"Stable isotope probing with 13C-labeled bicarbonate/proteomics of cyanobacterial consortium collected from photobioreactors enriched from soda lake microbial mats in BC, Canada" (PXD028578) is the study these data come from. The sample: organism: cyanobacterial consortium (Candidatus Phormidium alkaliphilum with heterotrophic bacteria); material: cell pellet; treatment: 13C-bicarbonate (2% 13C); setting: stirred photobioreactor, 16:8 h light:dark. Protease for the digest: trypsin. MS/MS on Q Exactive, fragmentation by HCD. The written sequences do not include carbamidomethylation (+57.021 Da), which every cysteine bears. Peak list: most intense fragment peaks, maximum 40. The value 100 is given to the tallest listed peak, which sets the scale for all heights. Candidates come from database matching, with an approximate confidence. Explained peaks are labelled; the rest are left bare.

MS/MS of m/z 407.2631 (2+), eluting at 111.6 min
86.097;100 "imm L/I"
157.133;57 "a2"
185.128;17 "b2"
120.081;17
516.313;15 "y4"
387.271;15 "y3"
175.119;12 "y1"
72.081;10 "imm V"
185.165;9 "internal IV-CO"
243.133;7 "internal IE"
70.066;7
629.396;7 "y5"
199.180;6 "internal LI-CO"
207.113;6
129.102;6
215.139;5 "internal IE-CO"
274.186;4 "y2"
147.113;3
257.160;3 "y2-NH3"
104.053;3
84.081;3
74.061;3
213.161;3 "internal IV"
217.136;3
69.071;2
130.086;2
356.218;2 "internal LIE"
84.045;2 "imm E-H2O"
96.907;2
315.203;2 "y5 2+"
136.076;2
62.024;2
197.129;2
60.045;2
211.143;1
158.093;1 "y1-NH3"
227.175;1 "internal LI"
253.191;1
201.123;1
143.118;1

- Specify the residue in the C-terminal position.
  It is arginine (R).

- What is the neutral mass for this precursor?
  812.512 Da, where the mass equals 2 times (m/z − 1.00728).

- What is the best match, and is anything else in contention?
  ALIEIVR - fairly high

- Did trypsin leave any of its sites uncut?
  No site was missed.

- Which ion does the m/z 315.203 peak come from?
  The ion y5 2+ accounts for m/z 315.203: the last 5 residues (IEIVR), charge 2+.

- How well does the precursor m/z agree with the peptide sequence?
  By calculation the m/z is 407.2633, which means an error of -0.4 ppm.